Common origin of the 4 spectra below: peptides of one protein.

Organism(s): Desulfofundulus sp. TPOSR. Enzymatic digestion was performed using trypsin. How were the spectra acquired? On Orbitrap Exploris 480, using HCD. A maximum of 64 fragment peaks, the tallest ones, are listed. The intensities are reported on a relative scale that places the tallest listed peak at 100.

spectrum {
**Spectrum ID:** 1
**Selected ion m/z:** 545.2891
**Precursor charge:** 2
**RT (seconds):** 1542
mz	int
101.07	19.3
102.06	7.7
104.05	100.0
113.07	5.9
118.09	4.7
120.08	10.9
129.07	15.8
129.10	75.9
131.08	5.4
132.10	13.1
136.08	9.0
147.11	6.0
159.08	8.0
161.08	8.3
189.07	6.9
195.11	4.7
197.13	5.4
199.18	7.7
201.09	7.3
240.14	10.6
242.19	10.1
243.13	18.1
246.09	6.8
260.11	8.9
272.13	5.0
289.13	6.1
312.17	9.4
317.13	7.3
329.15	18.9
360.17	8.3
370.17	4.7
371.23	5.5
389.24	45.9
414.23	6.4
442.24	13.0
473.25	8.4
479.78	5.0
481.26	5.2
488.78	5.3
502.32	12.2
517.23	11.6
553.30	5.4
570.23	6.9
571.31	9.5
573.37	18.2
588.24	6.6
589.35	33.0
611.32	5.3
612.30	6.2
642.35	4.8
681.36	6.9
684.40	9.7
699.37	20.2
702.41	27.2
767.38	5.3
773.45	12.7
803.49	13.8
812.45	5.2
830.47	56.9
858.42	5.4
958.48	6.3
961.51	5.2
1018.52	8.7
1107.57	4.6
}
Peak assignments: a2 (101.07), E immonium (102.06), M immonium (104.05), b2 (129.07), y1 (132.10), internal GM-CO (161.08), internal GM (189.07), internal AE (201.09), internal IK (242.19), y2-H2O (243.13), internal GMG (246.09), b3 (260.11), internal AEA (272.13), a4 (289.13), b4 (317.13), internal GAEA (329.15), y3-H2O (371.23), y3 (389.24), y9^2 (481.26), y4 (502.32), b7-H2O (570.23), y5 (573.37), b7 (588.24), y6-H2O (684.40), y6 (702.41), y7 (773.45), y8-H2O (812.45), y8 (830.47), b10 (958.48), y9 (961.51), y10 (1018.52)
Candidates:
#1 AGMGAEAIKEL [99%]

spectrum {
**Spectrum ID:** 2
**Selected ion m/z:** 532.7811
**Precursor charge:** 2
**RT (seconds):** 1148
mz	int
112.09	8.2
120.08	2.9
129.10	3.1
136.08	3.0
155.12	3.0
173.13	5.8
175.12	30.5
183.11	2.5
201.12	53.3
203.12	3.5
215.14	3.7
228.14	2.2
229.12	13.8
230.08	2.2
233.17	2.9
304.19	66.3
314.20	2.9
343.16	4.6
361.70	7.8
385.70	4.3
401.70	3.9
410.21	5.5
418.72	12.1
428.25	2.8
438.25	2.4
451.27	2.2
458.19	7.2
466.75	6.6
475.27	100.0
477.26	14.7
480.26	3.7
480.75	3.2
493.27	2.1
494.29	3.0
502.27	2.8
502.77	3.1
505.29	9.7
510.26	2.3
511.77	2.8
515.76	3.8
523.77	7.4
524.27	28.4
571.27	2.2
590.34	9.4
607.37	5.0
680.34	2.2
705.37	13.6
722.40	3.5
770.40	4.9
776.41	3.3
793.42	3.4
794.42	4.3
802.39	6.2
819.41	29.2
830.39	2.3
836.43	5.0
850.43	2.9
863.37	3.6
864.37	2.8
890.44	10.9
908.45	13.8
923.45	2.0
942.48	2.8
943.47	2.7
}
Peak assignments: R-NH3 immonium (112.09), Y immonium (136.08), y1 (175.12), a2 (201.12), internal LN (228.14), b2 (229.12), internal ND (230.08), y4^2 (304.19), y2-NH3 (314.20), b3 (343.16), y5^2 (361.70), y6-NH3^2 (410.21), y6^2 (418.72), b4 (458.19), y7-NH3^2 (466.75), y7^2 (475.27), y3-NH3 (477.26), y3 (494.29), parent-H2O^2 (523.77), parent-NH3^2 (524.27), b5 (571.27), y4-NH3 (590.34), y4 (607.37), y5-NH3 (705.37), y5 (722.40), y6-NH3 (819.41), y6 (836.43), b7 (890.44)
Candidates:
#1 DLNDLYRR [99%]

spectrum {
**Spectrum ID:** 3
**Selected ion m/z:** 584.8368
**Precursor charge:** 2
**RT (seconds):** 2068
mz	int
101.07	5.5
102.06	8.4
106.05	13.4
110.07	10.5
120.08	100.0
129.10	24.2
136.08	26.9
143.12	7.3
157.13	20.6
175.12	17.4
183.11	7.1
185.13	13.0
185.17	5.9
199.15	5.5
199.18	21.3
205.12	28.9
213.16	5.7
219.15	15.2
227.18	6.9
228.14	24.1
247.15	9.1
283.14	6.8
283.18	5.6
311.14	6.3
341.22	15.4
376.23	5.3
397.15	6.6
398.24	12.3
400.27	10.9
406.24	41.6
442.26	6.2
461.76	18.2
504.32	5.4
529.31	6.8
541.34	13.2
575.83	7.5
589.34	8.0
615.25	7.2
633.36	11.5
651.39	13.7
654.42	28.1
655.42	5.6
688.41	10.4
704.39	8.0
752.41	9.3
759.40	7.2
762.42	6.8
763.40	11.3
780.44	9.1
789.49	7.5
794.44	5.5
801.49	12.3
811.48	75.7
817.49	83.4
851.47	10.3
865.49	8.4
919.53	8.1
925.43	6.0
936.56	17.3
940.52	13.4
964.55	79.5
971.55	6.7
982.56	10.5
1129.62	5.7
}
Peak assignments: E immonium (102.06), y1 (106.05), F immonium (120.08), Y immonium (136.08), a2 (157.13), b2 (185.13), internal VL-CO (185.17), y2 (205.12), internal VL (213.16), internal FV-CO (219.15), internal FV (247.15), internal YF-CO (283.14), internal YF (311.14), b4 (442.26), internal KVLY (504.32), b5 (541.34), parent-H2O^2 (575.83), b6 (654.42), a7 (789.49), b7 (817.49), a8 (936.56), b8 (964.55)
Candidates:
#1 ALEKVLYFVS [99%]

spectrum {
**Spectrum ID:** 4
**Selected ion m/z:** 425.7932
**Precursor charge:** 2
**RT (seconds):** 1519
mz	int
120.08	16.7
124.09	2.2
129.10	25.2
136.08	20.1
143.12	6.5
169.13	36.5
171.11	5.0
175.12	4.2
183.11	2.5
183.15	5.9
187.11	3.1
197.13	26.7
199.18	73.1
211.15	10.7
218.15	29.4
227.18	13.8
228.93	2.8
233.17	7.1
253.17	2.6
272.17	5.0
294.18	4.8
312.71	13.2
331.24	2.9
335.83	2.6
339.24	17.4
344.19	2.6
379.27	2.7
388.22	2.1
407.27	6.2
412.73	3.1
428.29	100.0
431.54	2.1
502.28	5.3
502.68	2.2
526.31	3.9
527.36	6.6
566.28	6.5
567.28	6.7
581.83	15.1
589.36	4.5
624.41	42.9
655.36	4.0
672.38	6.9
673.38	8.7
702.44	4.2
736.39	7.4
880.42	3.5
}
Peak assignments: internal PV-CO (169.13), internal IP-CO (183.15), internal PV (197.13), a2 (199.18), internal IP (211.15), y2 (218.15), b2 (227.18), internal PVP (294.18), y6^2 (312.71), y3 (331.24), internal PIK (339.24), internal IPVP (407.27), y4 (428.29), y5 (527.36), y6 (624.41)
Candidates:
#1 IIPVPIKA [99%]

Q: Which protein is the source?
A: DNA-directed RNA polymerase subunit beta' (rpoC, A0A1M6LZ86, Desulfofundulus thermosubterraneus).

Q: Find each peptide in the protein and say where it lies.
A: ALEKVLYFVS (124-133), AGMGAEAIKEL (168-178), DLNDLYRR (253-260), IIPVPIKA (714-721).

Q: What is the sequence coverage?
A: They cover 37 of 1169 residues (3%).